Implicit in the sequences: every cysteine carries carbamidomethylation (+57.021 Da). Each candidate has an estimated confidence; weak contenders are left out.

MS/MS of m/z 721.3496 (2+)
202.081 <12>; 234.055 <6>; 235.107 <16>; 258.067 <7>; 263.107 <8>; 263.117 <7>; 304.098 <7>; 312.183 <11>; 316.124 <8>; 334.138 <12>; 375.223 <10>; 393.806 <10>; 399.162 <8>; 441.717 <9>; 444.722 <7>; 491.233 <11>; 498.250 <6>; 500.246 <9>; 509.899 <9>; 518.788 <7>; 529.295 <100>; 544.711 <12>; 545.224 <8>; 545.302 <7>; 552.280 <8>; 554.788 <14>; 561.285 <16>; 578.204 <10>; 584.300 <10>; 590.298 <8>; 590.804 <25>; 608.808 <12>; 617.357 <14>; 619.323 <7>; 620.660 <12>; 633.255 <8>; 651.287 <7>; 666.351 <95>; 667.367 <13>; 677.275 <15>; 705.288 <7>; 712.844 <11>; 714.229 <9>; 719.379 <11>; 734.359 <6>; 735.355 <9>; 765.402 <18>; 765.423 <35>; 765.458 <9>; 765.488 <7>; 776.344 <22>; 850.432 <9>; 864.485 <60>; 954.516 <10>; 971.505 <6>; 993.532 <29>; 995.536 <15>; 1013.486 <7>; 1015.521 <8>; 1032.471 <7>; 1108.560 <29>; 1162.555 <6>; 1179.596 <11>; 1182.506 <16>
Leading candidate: DFADEVVHPGDLK (near certain, 99%)
Chemical formula: C64H96N16O22 | Theoretical neutral mass: 1440.6885 Da | Error: -2.7 ppm | Intensity explained: 52% | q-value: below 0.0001 | Observed mass: 1440.685 Da
Peak labels:
202.081 <12> [?]; 234.055 <6> [?]; 235.107 <16> [a2]; 258.067 <7> [?]; 263.107 <8> [?]; 263.117 <7> [?]; 304.098 <7> [?]; 312.183 <11> [?]; 316.124 <8> [b3-H2O]; 334.138 <12> [b3]; 375.223 <10> [y3]; 393.806 <10> [?]; 399.162 <8> [?]; 441.717 <9> [?]; 444.722 <7> [?]; 491.233 <11> [?]; 498.250 <6> [?]; 500.246 <9> [?]; 509.899 <9> [?]; 518.788 <7> [?]; 529.295 <100> [y5]; 544.711 <12> [?]; 545.224 <8> [?]; 545.302 <7> [?]; 552.280 <8> [?]; 554.788 <14> [y10 2+]; 561.285 <16> [?]; 578.204 <10> [b5]; 584.300 <10> [?]; 590.298 <8> [y11 2+]; 590.804 <25> [?]; 608.808 <12> [?]; 617.357 <14> [?]; 619.323 <7> [?]; 620.660 <12> [?]; 633.255 <8> [?]; 651.287 <7> [?]; 666.351 <95> [y6]; 667.367 <13> [?]; 677.275 <15> [b6]; 705.288 <7> [?]; 712.844 <11> [?]; 714.229 <9> [?]; 719.379 <11> [?]; 734.359 <6> [?]; 735.355 <9> [?]; 765.402 <18> [?]; 765.423 <35> [y7]; 765.458 <9> [?]; 765.488 <7> [?]; 776.344 <22> [b7]; 850.432 <9> [?]; 864.485 <60> [y8]; 954.516 <10> [?]; 971.505 <6> [?]; 993.532 <29> [y9]; 995.536 <15> [?]; 1013.486 <7> [?]; 1015.521 <8> [?]; 1032.471 <7> [?]; 1108.560 <29> [y10]; 1162.555 <6> [?]; 1179.596 <11> [y11]; 1182.506 <16> [b11]

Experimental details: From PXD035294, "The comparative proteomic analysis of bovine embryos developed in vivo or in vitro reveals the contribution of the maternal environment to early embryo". Sample from Bos taurus. Digestion protease: trypsin. Spectra were acquired on timsTOF.